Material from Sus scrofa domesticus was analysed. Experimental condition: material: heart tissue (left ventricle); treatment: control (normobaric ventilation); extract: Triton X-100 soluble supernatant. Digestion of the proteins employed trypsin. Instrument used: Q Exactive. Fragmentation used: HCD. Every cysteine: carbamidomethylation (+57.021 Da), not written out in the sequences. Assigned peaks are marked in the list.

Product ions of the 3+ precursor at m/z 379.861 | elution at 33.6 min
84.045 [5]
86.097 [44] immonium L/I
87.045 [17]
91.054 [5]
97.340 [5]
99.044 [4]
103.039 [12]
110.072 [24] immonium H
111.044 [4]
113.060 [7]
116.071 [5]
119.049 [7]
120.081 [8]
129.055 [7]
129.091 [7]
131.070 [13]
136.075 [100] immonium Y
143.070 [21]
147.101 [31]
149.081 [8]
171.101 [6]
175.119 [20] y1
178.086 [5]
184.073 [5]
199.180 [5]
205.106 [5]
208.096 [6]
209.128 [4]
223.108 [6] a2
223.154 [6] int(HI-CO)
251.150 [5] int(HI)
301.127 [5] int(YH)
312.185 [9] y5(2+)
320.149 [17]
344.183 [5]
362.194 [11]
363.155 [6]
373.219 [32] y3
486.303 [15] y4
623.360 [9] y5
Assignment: YSTYHIPTR
Confidence: 99%
Molecular formula: C52H76N14O15
Monoisotopic mass: 1136.5615 Da
Bond coverage: 4 of 8
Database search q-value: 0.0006
Order taken from the database: Y1-Y4, P7-T8